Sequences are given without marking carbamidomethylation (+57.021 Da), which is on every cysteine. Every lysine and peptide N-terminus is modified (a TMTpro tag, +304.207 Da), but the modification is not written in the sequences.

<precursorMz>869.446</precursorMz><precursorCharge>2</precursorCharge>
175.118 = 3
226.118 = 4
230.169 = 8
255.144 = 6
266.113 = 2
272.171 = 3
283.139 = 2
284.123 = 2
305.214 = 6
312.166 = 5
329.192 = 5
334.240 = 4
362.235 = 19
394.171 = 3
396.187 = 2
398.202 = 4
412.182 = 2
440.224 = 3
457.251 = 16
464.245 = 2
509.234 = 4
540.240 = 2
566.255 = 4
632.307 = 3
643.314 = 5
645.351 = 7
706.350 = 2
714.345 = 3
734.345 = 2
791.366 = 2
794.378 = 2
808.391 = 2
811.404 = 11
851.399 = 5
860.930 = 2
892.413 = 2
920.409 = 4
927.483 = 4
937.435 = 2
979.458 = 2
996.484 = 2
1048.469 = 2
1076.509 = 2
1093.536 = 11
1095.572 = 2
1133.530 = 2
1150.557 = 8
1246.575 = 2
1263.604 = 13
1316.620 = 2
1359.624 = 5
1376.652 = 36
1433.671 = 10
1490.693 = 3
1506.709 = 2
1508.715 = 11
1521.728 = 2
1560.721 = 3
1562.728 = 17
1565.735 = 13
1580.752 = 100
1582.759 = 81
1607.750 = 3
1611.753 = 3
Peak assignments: 175.118 = y1 +R | 272.171 = y2 +P | 329.192 = y3 +G | 457.251 = y4 +Q | 643.314 = y6 +GE | 714.345 = y7 +A | 811.404 = y8 +P | 996.484 = y10 +QG | 1093.536 = y11 +P | 1150.557 = y12 +G | 1263.604 = y13 +P[Oxidation] | 632.307 = y13++ | 1376.652 = y14 +P[Oxidation] | 362.235 = b1 +G | 645.351 = b4 +P[Oxidation]P[Oxidation]G | 927.483 = b7 +PQG | 1095.572 = b9 +PA | 255.144 = y2-NH3 | 312.166 = y3-NH3 | 440.224 = y4-NH3 | 794.378 = y8-NH3 | 851.399 = y9-NH3 | 979.458 = y10-NH3 | 1076.509 = y11-NH3 | 1133.530 = y12-NH3 | 1246.575 = y13-NH3 | 1359.624 = y14-NH3 | 334.240 = a1 | 860.930 = p-NH3++ | 226.118 = internal-GPA | 283.139 = internal-GPQ | 284.123 = internal-P[Oxidation]P[Oxidation]G | 396.187 = internal-P[Oxidation]GPQ | 412.182 = internal-EQGP | 509.234 = internal-P[Oxidation]P[Oxidation]GPQ | 540.240 = internal-PAGEQG | 566.255 = internal-P[Oxidation]P[Oxidation]GPQG | 305.214 = tag ion
Best candidate: GP[Oxidation]P[Oxidation]GPQGPAGEQGPR, probability 90%
Mods: oxidation on P2 and oxidation on P3; Explained intensity: 44%; From protein: Collagen alpha-1(II) chain (Col2a1, P28481); Observed mass: 1736.877 Da; Residues the ladder does not order: Q6-G7, G10-E11

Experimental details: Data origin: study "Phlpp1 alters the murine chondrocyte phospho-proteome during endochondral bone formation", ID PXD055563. The material is from Mus musculus. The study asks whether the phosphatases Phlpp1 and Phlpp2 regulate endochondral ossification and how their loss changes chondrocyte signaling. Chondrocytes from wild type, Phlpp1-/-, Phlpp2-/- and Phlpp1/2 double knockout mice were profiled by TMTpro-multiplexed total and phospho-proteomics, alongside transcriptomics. Conditions of this sample: material: chondrocytes; extract: total protein (unenriched); fraction: 02. The peptides come from proteins digested with trypsin. MS/MS acquired on Orbitrap Fusion Lumos.